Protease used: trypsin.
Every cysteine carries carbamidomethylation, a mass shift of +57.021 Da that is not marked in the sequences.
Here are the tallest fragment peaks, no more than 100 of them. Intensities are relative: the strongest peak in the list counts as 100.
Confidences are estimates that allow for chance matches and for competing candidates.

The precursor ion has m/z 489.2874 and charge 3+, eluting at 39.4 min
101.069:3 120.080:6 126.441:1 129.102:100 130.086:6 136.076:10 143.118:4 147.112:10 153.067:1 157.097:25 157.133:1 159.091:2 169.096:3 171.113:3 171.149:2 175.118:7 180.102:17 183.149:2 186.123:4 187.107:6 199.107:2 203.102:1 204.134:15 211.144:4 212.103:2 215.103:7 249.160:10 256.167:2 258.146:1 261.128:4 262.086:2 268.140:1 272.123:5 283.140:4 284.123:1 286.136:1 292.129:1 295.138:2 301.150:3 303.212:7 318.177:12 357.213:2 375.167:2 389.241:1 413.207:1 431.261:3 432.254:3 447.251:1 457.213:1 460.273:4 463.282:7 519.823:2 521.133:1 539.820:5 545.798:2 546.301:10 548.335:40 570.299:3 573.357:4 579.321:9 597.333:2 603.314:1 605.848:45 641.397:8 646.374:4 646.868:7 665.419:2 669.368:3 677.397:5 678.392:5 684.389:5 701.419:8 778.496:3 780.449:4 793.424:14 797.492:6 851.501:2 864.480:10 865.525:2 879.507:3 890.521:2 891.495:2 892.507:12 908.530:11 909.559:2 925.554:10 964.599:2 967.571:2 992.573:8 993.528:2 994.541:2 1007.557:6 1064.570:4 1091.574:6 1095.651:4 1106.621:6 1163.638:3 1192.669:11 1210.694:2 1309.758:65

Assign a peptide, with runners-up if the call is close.
GVVN(deam)GIQRPLLNGK (confidence 99%)

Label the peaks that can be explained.
129.102 [a2]; 1309.758 [y12]; 605.848 [y11^2]; 548.335 [y10^2]; 157.097 [b2]; 204.134 [y2]; 318.177 [y3]; 908.530 [y8-NH3]; 147.112 [y1]; 925.554 [y8]; 641.397 [y6]; 463.282 [y8^2]; 215.103 [VN(deam) internal]; 646.868 [y12-NH3^2]; 797.492 [y7]; 187.107 [y2-NH3]; 130.086 [y1-NH3]; 272.123 [VN(deam)G internal]; 539.820 [y10-NH3^2]; 186.123 [y2-H2O]; 143.118 [GI-CO internal]; 211.144 [PL internal]; 301.150 [y3-NH3]; 171.113 [GI internal]; 431.261 [y4]; 101.069 [Imm-Q]; 183.149 [PL-CO internal]; 1210.694 [y11]; 256.167 [b3]; 597.333 [y11-NH3^2]; 519.823 [y9^2]

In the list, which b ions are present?
b2 and b3.

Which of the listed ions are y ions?
y1, y2, y3, y4, y6, y7, y8, y9, y10, y11 and y12.